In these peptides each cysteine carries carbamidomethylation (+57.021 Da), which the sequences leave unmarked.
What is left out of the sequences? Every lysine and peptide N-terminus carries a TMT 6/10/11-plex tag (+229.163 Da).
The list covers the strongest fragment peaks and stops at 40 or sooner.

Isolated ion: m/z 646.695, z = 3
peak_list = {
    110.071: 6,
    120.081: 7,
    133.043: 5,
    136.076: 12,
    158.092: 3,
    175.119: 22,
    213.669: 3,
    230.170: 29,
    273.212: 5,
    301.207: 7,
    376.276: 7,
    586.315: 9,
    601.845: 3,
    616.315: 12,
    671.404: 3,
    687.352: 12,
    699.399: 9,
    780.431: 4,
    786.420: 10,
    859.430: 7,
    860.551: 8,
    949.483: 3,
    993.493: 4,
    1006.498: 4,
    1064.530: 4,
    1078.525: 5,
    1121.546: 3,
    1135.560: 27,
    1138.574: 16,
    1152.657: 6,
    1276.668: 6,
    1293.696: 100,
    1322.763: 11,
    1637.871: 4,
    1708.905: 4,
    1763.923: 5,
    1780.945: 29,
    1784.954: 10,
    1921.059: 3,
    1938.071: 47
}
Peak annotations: 175.12 -> y1 +R, 860.55 -> y5, 1152.66 -> y7 +YE, 1322.76 -> y9 +AV, 1637.87 -> y12 +AED, 301.21 -> b1 +A, 616.32 -> b4 +AED, 687.35 -> b5 +A, 786.42 -> b6 +V, 949.48 -> b7 +Y, 1078.53 -> b8 +E, 158.09 -> y1-NH3, 273.21 -> a1, 1938.07 -> parent, 136.08 -> immonium Y, 230.17 -> intact tag
Candidate: AAEDAVYELQSKR
How sure: almost certain
PTMs: only the fixed ones | Molecular formula: C79[13C]8H142N20[15N]2O27 | Share of listed intensity explained: 41% | Bond coverage: 7 of 12 | Source protein: Envoplakin (EVPL, Q92817) | Protein positions: 1346-1358 | Taxon: Homo sapiens | Stretches of unproven order: A2-D4, L9-K12

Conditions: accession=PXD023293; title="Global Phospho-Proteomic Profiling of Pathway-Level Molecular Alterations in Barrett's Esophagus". Origin (species): Homo sapiens. The sample: material: esophageal biopsy; multiplexed: Barrett's esophagus, paired adjacent normal and non-Barrett's control biopsies. The sample was digested using trypsin. Run on Q Exactive HF-X. Multiply charged fragments may be listed at their singly charged m/z, since the data were charge-deconvoluted.